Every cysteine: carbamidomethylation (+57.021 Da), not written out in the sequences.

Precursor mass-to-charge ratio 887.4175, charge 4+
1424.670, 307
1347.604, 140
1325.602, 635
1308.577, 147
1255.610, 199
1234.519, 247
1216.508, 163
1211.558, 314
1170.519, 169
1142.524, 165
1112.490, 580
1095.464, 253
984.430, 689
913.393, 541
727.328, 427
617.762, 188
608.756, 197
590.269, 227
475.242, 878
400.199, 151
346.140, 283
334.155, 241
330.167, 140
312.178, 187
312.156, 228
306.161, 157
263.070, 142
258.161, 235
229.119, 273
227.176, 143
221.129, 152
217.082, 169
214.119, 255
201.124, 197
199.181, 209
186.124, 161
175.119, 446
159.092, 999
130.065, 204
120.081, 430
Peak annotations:
175.119,y1+ +R
312.178,y2+ +H
475.242,y3+ +Y
590.269,y4+ +D
727.328,y5+ +H
913.393,y7+ +GE
984.430,y8+ +A
1112.490,y9+ +Q
1211.558,y10+ +V
1325.602,y11+ +N
1424.670,y12+ +V
229.119,b2+ +LD
1234.519,b10+
617.762,b10++
1347.604,b11+ +I
1095.464,y9-NH3+
1308.577,y11-NH3+
312.156,b3-CH4SO+
1170.519,b10-CH4SO+
1216.508,b10-H2O+
608.756,b10-H2O++
201.124,a2+
186.124,int. VN-CO
199.181,int. IL-CO
214.119,int. VN
217.082,int. DT
227.176,int. IL
263.070,int. DM[+15.9949]
306.161,int. FW-CO
330.167,int. LDT
334.155,int. FW
400.199,int. WVN
120.081,imm(F)
159.092,imm(W)
Best match: LDM[+15.9949]EEGRWNSILLDTFWVNVQAGEHDYHR [near certain, 98%]
Elemental formula: C157H228N44O49S; Precursor error: -0.4 ppm; Matched intensity: 90%; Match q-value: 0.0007; Neutral mass: 3545.641 Da; Order not shown by the fragments: L1-D2, M3-S10, L12-W17, G23-E24

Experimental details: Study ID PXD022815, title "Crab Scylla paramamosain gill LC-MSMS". This sample is of Scylla paramamosain origin. Peptides were produced with trypsin as the protease. Instrument and fragmentation method: Orbitrap Fusion Lumos, HCD.